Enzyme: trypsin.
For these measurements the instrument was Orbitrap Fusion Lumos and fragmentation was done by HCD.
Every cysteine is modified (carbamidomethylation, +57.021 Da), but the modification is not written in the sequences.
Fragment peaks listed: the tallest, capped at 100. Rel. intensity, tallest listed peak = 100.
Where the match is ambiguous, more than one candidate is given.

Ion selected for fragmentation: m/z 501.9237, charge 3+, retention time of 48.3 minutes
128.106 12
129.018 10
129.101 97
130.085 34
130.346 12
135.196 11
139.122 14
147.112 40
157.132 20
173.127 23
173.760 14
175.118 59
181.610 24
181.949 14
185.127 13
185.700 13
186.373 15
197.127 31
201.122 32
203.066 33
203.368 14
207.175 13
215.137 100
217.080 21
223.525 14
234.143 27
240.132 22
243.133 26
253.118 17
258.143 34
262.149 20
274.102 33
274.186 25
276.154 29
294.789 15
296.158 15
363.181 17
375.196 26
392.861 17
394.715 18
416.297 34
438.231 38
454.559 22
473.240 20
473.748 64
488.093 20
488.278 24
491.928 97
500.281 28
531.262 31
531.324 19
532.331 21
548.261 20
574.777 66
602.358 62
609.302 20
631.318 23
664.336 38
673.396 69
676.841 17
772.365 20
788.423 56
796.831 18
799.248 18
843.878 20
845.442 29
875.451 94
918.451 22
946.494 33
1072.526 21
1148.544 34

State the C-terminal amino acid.
R = arginine.

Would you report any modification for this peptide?
Yes, report deamidation on N5.

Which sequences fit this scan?
ELISN(deam)ASDAADKLR - 0.99

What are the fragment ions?
175.118  y1+
215.137  a2+
243.133  b2+
274.102  int SN(deam)A
394.715  y7++
416.297  y3+
438.231  y8++
473.748  y9++
531.262  y10++
531.324  y4+
574.777  y11++
602.358  y5+
631.318  y12++
673.396  y6+
788.423  y7+
875.451  y8+
946.494  y9+
1148.544  y11+

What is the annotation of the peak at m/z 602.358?
That peak, m/z 602.358, is y5+: the last 5 residues (ADKLR), charge 1+.